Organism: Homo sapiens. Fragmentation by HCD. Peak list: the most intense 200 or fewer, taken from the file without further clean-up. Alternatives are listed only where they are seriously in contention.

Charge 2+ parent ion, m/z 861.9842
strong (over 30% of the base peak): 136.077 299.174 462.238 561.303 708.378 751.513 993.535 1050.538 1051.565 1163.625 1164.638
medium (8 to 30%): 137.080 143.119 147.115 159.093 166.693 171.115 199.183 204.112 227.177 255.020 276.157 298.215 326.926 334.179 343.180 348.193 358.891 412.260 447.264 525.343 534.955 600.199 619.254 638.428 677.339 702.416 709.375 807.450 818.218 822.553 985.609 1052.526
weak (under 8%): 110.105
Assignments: {"136.077": "imm. Y", "137.080": "imm. Y isotope", "143.119": "int(IG-CO)", "147.115": "y1", "159.093": "imm. W", "171.115": "int(IG)", "199.183": "a2", "227.177": "b2", "276.157": "y2", "298.215": "b3", "334.179": "int(AYV)", "343.180": "int(GWV)", "348.193": "int(LAY)", "447.264": "int(LAYV)", "462.238": "y3", "561.303": "y4", "708.378": "y5", "709.375": "y5 isotope", "807.450": "y6", "993.535": "y7", "1050.538": "y8", "1163.625": "y9", "1164.638": "y9 isotope"}
Hits:
  ILAYVIGWVFVWEK (0.90)
Precursor mass error: -0.4 ppm
Backbone bonds with an ion: 11 of 13
From protein: P2X purinoceptor 4 (P2RX4, Q99571)
Protein positions: 39-52
Residues whose order the peaks leave open: Y4-V5